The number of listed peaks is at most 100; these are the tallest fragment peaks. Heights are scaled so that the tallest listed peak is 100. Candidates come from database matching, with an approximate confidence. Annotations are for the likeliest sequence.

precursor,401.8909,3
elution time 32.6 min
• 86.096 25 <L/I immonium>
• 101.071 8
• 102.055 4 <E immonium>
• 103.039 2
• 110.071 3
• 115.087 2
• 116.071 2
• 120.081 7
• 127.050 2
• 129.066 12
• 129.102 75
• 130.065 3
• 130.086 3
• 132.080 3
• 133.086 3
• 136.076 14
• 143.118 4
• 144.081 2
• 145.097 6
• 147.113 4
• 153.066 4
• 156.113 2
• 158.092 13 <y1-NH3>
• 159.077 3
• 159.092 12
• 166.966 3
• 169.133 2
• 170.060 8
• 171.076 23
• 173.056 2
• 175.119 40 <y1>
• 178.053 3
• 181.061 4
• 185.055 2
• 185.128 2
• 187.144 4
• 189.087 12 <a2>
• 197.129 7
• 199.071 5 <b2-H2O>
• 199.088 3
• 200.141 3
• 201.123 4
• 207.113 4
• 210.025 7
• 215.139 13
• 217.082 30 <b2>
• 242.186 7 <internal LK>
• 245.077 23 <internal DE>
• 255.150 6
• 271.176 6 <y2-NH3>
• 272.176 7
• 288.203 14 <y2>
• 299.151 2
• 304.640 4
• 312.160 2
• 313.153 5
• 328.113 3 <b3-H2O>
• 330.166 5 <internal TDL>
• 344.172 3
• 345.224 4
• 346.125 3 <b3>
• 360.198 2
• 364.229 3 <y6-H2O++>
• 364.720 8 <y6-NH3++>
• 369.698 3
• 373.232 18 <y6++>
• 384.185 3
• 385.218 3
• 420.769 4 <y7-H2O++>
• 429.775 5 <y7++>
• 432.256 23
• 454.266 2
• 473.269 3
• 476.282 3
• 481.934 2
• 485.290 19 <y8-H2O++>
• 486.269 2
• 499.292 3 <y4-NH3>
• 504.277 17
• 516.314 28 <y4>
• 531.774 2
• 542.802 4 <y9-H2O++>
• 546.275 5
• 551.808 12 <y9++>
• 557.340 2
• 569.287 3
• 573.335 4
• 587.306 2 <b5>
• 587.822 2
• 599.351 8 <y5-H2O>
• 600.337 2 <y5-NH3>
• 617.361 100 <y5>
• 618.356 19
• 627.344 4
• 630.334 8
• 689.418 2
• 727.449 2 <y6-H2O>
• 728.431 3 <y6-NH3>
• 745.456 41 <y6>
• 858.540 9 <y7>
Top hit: TDELKTDLLR
How sure: confident
Other contenders: n/a
Modifications: none
Molecular formula: C51H90N14O19
Error: +0.2 ppm
Intensity explained: 52%
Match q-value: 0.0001
Source protein: AMSH-like protease (Stambpl1, Q76N33)
Taxon: Mus musculus
Precursor neutral mass: 1202.651 Da
Residues whose order the peaks leave open: D7-L8

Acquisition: The sample material stems from Mus musculus. Sample conditions: material: keratinocytes; genotype: Cre-inducible TurboID-MAP3K1 transgenic. Enzyme: trypsin. Mass spectrometer Orbitrap Eclipse, fragmentation HCD.